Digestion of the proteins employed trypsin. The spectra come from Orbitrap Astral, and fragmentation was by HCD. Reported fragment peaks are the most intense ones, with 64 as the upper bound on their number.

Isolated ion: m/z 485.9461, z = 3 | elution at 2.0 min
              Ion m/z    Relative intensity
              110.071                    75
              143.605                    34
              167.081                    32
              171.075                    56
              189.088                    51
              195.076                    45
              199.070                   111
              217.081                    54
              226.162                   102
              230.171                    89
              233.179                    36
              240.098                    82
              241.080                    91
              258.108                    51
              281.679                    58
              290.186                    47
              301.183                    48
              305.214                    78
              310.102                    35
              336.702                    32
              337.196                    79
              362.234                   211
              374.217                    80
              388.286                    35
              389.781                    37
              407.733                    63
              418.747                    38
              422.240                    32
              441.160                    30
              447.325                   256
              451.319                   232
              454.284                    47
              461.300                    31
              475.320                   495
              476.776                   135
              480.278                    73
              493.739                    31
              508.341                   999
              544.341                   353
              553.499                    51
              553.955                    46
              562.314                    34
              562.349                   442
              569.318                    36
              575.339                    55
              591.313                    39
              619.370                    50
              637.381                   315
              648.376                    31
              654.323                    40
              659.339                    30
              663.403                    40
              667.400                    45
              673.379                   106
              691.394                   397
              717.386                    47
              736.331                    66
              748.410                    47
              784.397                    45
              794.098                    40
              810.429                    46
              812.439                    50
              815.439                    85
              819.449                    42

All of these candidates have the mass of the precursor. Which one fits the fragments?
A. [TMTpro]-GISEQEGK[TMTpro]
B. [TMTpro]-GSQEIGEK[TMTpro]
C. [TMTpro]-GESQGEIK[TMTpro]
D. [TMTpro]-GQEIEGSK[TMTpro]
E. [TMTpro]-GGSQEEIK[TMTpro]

Answer A: [TMTpro]-GISEQEGK[TMTpro]. Counting the matched b and y ions gives 9 for A, 5 for B, 3 for C, 3 for D and 3 for E.

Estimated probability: 99%
Marked peaks: 199.070 = internal SE-H2O; 217.081 = internal SE; 226.162 = y1 2+; 240.098 = internal EQ-H2O; 258.108 = internal EQ; 305.214 = intact tag; 362.234 = b1; 374.217 = y4-H2O 2+; 447.325 = a2; 451.319 = y1; 475.320 = b2; 508.341 = y2; 544.341 = b3-H2O; 562.349 = b3; 619.370 = y3-H2O; 637.381 = y3; 673.379 = b4-H2O; 691.394 = b4; 748.410 = y4-NH3; 819.449 = b5